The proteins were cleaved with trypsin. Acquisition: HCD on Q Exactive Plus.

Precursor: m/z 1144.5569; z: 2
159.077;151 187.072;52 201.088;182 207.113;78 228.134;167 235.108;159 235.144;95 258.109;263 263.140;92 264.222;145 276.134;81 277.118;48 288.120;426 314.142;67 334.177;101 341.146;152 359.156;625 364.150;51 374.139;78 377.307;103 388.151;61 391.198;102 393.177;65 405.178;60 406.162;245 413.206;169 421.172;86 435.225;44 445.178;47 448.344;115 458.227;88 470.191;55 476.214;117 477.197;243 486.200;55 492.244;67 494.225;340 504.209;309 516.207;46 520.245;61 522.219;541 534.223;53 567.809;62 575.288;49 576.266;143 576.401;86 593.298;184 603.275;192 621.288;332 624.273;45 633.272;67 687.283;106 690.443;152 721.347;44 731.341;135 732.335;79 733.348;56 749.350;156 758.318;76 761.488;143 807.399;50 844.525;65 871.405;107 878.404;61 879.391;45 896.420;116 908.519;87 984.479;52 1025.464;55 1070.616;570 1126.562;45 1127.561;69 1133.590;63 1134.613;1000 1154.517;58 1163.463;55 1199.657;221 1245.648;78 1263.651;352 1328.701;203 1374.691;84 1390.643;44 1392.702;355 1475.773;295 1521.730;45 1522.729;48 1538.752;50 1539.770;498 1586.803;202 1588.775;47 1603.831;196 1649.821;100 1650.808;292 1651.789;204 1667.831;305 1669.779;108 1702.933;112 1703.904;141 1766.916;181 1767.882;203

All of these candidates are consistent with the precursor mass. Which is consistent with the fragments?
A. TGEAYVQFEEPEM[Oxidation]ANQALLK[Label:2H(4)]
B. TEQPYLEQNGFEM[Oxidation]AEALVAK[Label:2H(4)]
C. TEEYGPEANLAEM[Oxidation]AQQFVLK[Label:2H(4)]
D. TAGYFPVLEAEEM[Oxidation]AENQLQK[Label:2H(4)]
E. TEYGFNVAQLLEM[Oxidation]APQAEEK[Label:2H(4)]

A, which is TGEAYVQFEEPEM[Oxidation]ANQALLK[Label:2H(4)].

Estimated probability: 99%
Peak assignments:
* 264.222 = y2
* 377.307 = y3
* 448.344 = y4
* 576.401 = y5
* 690.443 = y6
* 761.488 = y7
* 908.519 = y8
* 1134.613 = y10
* 567.809 = y10^2
* 1263.651 = y11
* 1392.702 = y12
* 1539.770 = y13
* 1667.831 = y14
* 1766.916 = y15
* 159.077 = b2
* 288.120 = b3
* 359.156 = b4
* 522.219 = b5
* 621.288 = b6
* 749.350 = b7
* 896.420 = b8
* 1025.464 = b9
* 1154.517 = b10
* 844.525 = y8-CH4SO
* 1070.616 = y10-CH4SO
* 1199.657 = y11-CH4SO
* 1245.648 = y11-H2O
* 1328.701 = y12-CH4SO
* 1374.691 = y12-H2O
* 1475.773 = y13-CH4SO
* 1522.729 = y13-NH3
* 1603.831 = y14-CH4SO
* 1649.821 = y14-H2O
* 1650.808 = y14-NH3
* 341.146 = b4-H2O
* 504.209 = b5-H2O
* 603.275 = b6-H2O
* 731.341 = b7-H2O
* 878.404 = b8-H2O
* 879.391 = b8-NH3
* 494.225 = a5
* 593.298 = a6
* 187.072 = int(GE)
* 201.088 = int(EA)
* 207.113 = int(AY-CO)
* 228.134 = int(VQ)
* 235.108 = int(AY)
* 235.144 = int(YV-CO)
* 258.109 = int(GEA)
* 263.140 = int(YV)
* 276.134 = int(QF)
* 277.118 = int(FE)
* 334.177 = int(AYV)
* 364.150 = int(EAY)
* 374.139 = int(PEM[Oxidation])
* 388.151 = int(FEE-H2O)
* 391.198 = int(YVQ)
* 405.178 = int(QFE)
* 406.162 = int(FEE)
* 421.172 = int(GEAY)
* 445.178 = int(PEM[Oxidation]A)
* 534.223 = int(QFEE)
* 687.283 = int(PEM[Oxidation]ANQ)